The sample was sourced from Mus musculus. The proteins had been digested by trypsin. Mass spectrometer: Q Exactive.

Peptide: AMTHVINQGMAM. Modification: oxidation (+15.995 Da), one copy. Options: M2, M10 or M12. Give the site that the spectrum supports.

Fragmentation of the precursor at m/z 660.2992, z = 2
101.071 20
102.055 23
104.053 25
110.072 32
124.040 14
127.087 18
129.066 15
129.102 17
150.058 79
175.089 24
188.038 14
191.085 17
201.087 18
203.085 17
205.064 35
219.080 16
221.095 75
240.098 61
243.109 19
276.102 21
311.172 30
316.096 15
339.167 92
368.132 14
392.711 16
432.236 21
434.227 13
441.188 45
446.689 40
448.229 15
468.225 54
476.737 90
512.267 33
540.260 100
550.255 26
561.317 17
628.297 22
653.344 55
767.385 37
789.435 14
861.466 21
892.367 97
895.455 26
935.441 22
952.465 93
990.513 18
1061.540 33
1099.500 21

It is on M10, making the peptide AMTHVINQGM[Oxidation]AM. Supporting ion data: y1 at 150.058 and y2 at 221.095. Fit: M10, not M12. With the modification on M10 there is a fit to b9++ at 476.737, b5 at 540.260 and b9 at 952.465; with it on M2 there is not.

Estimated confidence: almost certain
Explained peaks: imm(Q) at 101.071 | imm(M) at 104.053 | imm(H) at 110.072 | y1 at 150.058 | a2 at 175.089 | internal M[Oxidation]A-CO at 191.085 | b2 at 203.085 | internal GM[Oxidation] at 205.064 | internal M[Oxidation]A at 219.080 | y2 at 221.095 | internal NQ at 243.109 | internal GM[Oxidation]A at 276.102 | y3 at 368.132 | b4 at 441.188 | b8++ at 448.229 | b9-NH3++ at 468.225 | b9++ at 476.737 | a5 at 512.267 | b5 at 540.260 | b10++ at 550.255 | p-CH4SO++ at 628.297 | b6 at 653.344 | b7 at 767.385 | b8 at 895.455 | b9-NH3 at 935.441 | b9 at 952.465 | b10 at 1099.500